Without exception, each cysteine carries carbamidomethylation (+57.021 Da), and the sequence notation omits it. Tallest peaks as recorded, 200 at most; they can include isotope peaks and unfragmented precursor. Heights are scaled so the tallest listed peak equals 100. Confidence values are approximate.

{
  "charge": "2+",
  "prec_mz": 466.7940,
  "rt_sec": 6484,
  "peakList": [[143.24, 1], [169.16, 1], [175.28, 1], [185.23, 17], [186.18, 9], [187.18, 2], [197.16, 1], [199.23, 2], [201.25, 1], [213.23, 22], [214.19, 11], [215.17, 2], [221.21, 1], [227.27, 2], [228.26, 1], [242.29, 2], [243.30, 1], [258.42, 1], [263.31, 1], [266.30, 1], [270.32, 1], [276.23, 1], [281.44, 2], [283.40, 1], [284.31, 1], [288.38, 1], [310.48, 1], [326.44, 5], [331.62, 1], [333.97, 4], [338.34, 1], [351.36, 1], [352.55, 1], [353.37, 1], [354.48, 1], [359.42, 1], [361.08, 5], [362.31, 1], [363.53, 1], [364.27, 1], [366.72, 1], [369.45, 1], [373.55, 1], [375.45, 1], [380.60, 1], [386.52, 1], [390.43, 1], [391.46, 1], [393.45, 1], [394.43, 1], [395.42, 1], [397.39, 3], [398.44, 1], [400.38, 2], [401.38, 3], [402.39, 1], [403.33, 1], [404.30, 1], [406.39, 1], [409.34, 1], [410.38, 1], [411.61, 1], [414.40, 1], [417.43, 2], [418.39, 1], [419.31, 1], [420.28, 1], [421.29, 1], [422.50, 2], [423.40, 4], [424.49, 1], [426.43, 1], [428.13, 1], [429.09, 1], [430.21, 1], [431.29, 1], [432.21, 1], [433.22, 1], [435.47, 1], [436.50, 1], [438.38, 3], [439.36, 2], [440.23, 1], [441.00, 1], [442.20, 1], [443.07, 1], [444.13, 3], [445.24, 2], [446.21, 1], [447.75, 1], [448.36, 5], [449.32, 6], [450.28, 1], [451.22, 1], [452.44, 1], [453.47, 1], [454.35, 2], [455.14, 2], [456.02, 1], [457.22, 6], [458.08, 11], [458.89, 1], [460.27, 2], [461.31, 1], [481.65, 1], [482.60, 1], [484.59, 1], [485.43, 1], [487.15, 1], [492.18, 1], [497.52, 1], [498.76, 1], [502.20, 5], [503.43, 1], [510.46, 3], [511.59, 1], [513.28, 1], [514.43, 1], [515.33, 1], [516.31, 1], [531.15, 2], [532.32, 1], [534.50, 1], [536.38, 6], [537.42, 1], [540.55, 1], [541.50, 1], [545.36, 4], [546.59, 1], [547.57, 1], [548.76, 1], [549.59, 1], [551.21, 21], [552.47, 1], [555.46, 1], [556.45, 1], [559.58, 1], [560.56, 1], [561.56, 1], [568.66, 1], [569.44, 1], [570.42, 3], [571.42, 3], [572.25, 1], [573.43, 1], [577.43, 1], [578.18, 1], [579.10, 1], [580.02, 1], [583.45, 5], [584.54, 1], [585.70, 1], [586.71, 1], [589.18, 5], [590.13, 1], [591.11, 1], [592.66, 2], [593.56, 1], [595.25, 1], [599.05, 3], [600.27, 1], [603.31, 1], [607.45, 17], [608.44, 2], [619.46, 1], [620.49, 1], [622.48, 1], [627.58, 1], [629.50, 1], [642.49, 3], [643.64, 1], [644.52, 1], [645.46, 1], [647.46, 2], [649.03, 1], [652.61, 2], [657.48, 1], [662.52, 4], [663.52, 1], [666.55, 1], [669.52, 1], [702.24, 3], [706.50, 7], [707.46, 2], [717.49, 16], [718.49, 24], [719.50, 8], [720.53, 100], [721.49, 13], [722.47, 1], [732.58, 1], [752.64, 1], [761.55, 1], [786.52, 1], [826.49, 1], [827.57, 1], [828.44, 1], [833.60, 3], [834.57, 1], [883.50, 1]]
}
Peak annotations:
m/z 423.40: y3 +FEK
m/z 536.38: y4 +L
m/z 607.45: y5 +A
m/z 720.53: y6 +L
m/z 833.60: y7 +L
m/z 213.23: b2 +VL
m/z 326.44: b3 +L
m/z 397.39: b4 +A
m/z 510.46: b5 +L
m/z 185.23: a2
m/z 458.08: precursor-H2O²⁺
m/z 398.44: b4 13C
m/z 424.49: y3 13C
m/z 511.59: b5 13C
m/z 537.42: y4 13C
m/z 608.44: y5 13C
m/z 721.49: y6 13C
m/z 834.57: y7 13C
Proposed peptide: VLLALFEK [firm, 99%]
Elemental formula: C46H77N9O11 | Matched intensity: 40% | Backbone bonds with an ion: 5 of 7 | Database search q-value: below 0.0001 | Observed mass: 931.573 Da | Order not shown by the fragments: F6-K8

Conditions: Sample origin: Magallana gigas. The sample: material: gill mitochondria; extract: phosphoprotein-enriched mitochondrial proteins. The digesting enzyme was trypsin. Fragmentation was done with CID. Fragment masses are of low resolution, good to about 0.5 m/z.